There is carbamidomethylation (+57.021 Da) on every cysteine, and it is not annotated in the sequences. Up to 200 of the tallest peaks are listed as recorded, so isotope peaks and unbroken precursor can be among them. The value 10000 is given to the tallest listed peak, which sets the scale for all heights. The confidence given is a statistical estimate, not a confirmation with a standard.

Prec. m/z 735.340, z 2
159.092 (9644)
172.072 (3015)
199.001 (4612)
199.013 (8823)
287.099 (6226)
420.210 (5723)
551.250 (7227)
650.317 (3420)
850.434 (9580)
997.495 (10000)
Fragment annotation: y4 (420.210) | y5 (551.250) | y6 (650.317) | y8 (850.434) | y9 (997.495) | b2 (172.072) | b3 (287.099) | imm. W (159.092)
Rank 1: NGDWFSIVMASDK
How sure: 99%
Also possible: none close
Modified residues: none | Calculated mass: 1468.6657 Da | Intensity explained: 80% | Bonds covered: 7 of 12 | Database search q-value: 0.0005 | Termini: one end was not made by the enzyme | Residues the ladder does not order: N1-G2, S6-I7, A10-K13

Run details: Species: Rattus norvegicus. Sample conditions: method: nanoLC-MS/MS, data-dependent acquisition, label-free. Protease: trypsin.